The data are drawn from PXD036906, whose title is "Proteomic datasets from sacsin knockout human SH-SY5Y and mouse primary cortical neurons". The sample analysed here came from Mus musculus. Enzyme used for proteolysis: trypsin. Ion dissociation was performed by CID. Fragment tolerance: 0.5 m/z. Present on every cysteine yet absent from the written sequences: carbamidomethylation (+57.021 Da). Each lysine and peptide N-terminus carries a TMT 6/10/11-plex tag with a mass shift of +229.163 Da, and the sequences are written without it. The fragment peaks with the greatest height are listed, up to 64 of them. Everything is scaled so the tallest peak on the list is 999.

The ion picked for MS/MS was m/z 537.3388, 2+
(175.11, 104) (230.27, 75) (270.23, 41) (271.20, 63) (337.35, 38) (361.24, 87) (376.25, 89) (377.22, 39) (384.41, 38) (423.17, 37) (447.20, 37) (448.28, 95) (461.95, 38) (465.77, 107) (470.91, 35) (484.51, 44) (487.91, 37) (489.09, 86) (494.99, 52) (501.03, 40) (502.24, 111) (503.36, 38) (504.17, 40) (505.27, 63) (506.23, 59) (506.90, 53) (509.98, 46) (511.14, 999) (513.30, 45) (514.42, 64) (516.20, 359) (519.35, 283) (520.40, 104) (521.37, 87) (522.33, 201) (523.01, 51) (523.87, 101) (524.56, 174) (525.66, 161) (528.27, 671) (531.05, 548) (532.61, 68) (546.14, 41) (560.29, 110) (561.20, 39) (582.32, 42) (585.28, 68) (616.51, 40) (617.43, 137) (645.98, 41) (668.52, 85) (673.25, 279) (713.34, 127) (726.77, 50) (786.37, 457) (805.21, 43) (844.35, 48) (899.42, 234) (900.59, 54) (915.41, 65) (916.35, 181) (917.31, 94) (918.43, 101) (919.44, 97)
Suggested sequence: MQALLIR (0.98)
PTMs: only the fixed ones
Precursor error: +0.1 ppm
Matched intensity: 30%
Order taken from the database: none
Marked peaks: 175.11 (y1); 361.24 (b1); 489.09 (b2); 514.42 (y4); 528.27 (p-H2O++); 560.29 (b3); 561.20 (b3 13C); 585.28 (y5); 673.25 (b4); 713.34 (y6); 786.37 (b5); 899.42 (b6); 900.59 (b6 13C)